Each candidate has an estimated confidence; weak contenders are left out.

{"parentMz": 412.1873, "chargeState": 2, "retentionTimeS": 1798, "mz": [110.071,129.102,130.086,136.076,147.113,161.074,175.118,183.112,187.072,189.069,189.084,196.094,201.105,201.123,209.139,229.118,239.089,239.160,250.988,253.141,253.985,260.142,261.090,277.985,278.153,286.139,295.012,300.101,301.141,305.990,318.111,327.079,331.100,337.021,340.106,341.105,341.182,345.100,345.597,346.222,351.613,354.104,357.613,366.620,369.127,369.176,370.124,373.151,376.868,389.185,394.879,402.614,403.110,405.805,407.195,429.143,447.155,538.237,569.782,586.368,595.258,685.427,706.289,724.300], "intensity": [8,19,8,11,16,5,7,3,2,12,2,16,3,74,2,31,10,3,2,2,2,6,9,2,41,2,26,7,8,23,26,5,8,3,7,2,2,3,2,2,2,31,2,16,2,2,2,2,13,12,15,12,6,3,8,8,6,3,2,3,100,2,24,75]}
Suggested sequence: VEGMEMK (prob. 99%)
Modifications: none
Calculated monoisotopic mass: 822.3616 Da
Mass error: -1.8 ppm
Share of listed intensity explained: 63%
Cleavages seen: 6 of 6
Protein: Inositol polyphosphate 5-phosphatase OCRL (OCRL, Q01968)
Precursor neutral mass: 822.360 Da
Stretches of unproven order: none
Matched peaks:
  147.113 y1
  278.153 y2
  407.195 y3
  538.237 y4
  595.258 y5
  724.300 y6
  229.118 b2
  286.139 b3
  129.102 y1-18
  130.086 y1-17
  260.142 y2-18
  389.185 y3-18
  706.289 y6-18
  201.123 a2
  161.074 int GM-28
  187.072 int EG
  189.069 int GM
  261.090 int ME
  300.101 int EGM-18
  318.111 int EGM
  447.155 int EGME

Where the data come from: The sample derives from Homo sapiens. Frag. method: HCD.